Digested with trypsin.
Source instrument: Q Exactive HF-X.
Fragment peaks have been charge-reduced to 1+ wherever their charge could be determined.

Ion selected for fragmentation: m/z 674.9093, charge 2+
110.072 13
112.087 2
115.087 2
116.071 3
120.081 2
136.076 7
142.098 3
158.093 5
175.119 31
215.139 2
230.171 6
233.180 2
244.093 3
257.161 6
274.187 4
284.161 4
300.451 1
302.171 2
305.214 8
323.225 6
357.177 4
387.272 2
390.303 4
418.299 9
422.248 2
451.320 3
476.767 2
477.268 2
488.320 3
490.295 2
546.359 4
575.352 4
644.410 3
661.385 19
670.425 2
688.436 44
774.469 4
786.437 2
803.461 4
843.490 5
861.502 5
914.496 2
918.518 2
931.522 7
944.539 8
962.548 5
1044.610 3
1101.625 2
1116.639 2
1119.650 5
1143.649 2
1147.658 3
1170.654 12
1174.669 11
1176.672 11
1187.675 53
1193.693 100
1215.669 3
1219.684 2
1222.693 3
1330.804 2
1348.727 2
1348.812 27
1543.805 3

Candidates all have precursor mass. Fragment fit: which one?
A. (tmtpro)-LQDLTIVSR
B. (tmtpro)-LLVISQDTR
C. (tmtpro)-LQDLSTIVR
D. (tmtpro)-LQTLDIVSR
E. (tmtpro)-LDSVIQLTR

Answer: C ((tmtpro)-LQDLSTIVR).

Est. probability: 99%
Peak labels:
175.119 y1
274.187 y2
387.272 y3
488.320 y4
575.352 y5
688.436 y6
803.461 y7
931.522 y8
418.299 b1
546.359 b2
661.385 b3
774.469 b4
861.502 b5
962.548 b6
158.093 y1-NH3
257.161 y2-NH3
670.425 y6-H2O
786.437 y7-NH3
914.496 y8-NH3
843.490 b5-H2O
944.539 b6-H2O
390.303 a1
1348.812 precursor
284.161 internal LST-H2O
302.171 internal LST
357.177 internal QDL
112.087 imm(R-NH3)
305.214 whole tag